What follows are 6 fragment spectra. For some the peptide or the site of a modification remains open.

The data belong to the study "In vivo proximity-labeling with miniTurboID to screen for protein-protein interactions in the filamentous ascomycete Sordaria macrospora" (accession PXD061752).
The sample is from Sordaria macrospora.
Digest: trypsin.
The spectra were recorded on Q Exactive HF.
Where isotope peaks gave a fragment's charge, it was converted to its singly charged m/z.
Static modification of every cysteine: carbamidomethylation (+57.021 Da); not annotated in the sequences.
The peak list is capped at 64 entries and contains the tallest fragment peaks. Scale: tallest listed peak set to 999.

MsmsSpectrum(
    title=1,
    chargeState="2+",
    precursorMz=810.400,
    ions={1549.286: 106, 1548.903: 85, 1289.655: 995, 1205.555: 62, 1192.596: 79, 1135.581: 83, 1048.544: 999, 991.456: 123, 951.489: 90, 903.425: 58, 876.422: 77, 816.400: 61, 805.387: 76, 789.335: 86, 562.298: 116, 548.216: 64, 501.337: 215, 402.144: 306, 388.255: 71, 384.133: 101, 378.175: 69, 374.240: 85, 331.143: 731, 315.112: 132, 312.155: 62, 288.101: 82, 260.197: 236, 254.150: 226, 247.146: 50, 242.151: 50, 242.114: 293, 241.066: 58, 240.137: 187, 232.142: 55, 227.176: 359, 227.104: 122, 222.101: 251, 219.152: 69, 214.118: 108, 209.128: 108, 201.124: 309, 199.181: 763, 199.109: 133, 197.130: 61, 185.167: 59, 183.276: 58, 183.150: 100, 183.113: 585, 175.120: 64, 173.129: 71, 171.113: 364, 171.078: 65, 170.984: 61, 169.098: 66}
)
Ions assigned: no assignments
Sequence: unknown

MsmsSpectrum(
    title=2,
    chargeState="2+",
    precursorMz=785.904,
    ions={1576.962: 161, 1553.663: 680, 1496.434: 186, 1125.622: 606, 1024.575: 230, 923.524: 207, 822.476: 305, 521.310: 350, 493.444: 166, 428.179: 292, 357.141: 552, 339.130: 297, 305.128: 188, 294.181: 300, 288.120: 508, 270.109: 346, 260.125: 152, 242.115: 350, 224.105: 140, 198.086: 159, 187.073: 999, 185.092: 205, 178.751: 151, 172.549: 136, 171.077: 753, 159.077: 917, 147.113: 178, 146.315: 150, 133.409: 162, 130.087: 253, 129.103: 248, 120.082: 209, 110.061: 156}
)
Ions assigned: no assignments
Sequence: no reliable match

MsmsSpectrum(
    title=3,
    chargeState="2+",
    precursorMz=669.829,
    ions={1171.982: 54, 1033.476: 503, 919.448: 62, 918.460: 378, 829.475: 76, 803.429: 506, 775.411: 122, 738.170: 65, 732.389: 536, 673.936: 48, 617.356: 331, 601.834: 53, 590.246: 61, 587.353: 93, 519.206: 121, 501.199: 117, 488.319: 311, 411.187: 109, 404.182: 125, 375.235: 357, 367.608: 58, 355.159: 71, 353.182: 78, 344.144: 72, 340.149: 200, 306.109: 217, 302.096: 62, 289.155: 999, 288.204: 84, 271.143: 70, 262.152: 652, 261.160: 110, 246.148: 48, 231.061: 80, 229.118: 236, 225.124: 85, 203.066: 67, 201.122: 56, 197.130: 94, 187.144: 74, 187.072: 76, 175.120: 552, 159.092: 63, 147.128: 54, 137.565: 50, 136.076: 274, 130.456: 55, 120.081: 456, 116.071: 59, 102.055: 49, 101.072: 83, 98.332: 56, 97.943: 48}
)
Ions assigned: no assignments
Sequence: unknown

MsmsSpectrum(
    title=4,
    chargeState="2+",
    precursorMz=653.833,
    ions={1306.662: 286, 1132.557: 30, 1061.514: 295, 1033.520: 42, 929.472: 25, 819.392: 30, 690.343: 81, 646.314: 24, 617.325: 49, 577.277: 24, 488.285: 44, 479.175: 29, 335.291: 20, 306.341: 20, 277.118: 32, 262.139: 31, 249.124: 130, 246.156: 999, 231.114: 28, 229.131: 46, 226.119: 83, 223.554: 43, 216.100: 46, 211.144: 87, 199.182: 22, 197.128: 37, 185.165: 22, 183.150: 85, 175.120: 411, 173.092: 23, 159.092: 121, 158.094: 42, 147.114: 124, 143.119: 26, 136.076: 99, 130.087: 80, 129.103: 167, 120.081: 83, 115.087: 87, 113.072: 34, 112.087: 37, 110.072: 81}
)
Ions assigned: no assignments
Sequence: unidentified

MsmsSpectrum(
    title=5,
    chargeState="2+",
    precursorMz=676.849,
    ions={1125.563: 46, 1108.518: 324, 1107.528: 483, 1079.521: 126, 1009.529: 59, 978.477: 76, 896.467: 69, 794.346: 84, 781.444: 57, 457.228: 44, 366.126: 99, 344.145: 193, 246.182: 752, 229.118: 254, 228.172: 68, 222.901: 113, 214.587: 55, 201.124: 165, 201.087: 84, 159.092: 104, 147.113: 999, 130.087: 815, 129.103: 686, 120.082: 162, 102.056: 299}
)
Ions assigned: no assignments
Sequence: no confident match

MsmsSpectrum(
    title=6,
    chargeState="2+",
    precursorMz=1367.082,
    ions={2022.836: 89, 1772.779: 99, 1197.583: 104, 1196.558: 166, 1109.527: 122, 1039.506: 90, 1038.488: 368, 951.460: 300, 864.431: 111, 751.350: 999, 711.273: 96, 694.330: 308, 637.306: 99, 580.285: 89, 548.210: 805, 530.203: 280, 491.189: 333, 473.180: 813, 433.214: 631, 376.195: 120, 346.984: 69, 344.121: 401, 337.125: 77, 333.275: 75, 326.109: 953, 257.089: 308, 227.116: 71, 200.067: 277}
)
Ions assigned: no assignments
Sequence: unknown